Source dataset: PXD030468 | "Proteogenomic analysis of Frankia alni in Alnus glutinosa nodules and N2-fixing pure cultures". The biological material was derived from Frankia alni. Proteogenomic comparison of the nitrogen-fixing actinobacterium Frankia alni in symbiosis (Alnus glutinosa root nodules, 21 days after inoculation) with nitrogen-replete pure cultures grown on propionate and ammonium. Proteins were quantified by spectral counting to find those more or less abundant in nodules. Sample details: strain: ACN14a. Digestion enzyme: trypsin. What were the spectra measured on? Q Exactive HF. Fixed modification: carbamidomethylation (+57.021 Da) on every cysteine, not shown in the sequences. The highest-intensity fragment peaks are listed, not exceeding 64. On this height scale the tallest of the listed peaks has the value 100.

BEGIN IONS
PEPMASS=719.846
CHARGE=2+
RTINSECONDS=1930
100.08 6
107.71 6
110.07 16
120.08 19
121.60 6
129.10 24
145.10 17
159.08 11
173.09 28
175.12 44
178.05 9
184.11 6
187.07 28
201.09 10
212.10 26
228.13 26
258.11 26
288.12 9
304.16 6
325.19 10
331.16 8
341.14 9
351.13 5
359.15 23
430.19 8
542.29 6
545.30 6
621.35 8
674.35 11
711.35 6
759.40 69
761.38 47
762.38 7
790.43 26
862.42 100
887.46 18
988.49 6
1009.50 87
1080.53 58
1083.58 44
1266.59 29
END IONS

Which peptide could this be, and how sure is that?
{"ATGEAFTSEQLER": 0.99}

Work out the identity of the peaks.
- imm. F, 120.08
- a2, 145.10
- internal TG, 159.08
- b2, 173.09
- y1, 175.12
- internal GE, 187.07
- internal EA, 201.09
- b3-H2O, 212.10
- internal EQ, 258.11
- internal TGE, 288.12
- y2, 304.16
- a4, 331.16
- b4-H2O, 341.14
- b4, 359.15
- b5, 430.19
- y4, 545.30
- y5, 674.35
- y6, 761.38
- y7, 862.42
- y8, 1009.50
- y9, 1080.53
- y11, 1266.59

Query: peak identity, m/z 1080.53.
m/z 1080.53 is labelled y9, which refers to the last 9 residues (AFTSEQLER), charge 1+.

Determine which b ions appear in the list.
b2, b4 and b5.

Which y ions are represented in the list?
y1, y2, y4, y5, y6, y7, y8, y9 and y11.

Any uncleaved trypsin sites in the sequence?
Missed sites: 0.